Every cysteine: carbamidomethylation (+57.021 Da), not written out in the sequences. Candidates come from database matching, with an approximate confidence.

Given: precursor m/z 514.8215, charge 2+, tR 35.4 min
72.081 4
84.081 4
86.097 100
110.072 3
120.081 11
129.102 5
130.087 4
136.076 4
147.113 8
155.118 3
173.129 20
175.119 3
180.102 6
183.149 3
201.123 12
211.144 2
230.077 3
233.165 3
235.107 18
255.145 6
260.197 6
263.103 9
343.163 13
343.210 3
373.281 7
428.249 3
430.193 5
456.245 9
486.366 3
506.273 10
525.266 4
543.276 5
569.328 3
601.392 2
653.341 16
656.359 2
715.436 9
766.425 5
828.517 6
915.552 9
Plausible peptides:
#1 LSLNDIIIK [very strong]
Elemental formula: C47H85N11O14
Theoretical neutral mass: 1027.6277 Da
Error: +0.7 ppm
Precursor neutral mass: 1027.628 Da
Order taken from the database: none
Marked peaks:
imm(K-17)	84.08
imm(L/I)	86.10
y1-18	129.10
y1-17	130.09
y1	147.11
a2	173.13
b2	201.12
ND internal	230.08
y2	260.20
LND internal	343.16
y3	373.28
b4	428.25
SLND internal	430.19
LNDI internal	456.25
y4	486.37
b5-18	525.27
b5	543.28
y5	601.39
b6	656.36
y6	715.44
y7	828.52
y8	915.55

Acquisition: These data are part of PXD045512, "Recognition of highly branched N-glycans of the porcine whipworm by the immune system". Sample organism: Trichuris suis. Digestion enzyme: trypsin. Acquisition instrument: Q Exactive.